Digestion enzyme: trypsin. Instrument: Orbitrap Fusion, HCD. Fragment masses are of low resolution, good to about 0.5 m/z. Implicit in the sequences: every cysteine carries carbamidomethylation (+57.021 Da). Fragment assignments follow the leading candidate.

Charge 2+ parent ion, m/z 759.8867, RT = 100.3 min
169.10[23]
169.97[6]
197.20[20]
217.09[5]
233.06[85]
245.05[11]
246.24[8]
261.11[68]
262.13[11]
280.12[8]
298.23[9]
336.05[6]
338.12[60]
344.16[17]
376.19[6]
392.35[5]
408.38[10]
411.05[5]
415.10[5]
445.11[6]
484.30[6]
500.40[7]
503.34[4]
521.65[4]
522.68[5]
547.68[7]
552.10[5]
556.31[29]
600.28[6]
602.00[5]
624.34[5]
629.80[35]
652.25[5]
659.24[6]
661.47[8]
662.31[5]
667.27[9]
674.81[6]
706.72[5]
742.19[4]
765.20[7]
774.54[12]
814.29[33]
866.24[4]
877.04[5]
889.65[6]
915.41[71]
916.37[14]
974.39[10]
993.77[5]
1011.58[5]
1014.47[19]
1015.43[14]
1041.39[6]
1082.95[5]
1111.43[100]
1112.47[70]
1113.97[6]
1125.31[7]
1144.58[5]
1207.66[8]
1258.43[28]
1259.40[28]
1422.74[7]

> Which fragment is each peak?
y_2 at 338.12 | y_4 at 552.10 | y_5 at 667.27 | y_6 at 814.29 | y_7 at 915.41 | y_8 at 1014.47 | y_9 at 1111.43 | y_9++ at 556.31 | y_10 at 1258.43 | y_10++ at 629.80 | b_2 at 261.11 | a_2 at 233.06 | y_7 M+1 at 916.37 | y_8 M+1 at 1015.43 | y_9 M+1 at 1112.47 | y_10 M+1 at 1259.40

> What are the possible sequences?
FIFPVTFDVDYR, very high, 99%

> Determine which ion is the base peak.
The ion y_9 accounts for m/z 1111.43: the last 9 residues (PVTFDVDYR), charge 1+.

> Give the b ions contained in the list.
b2.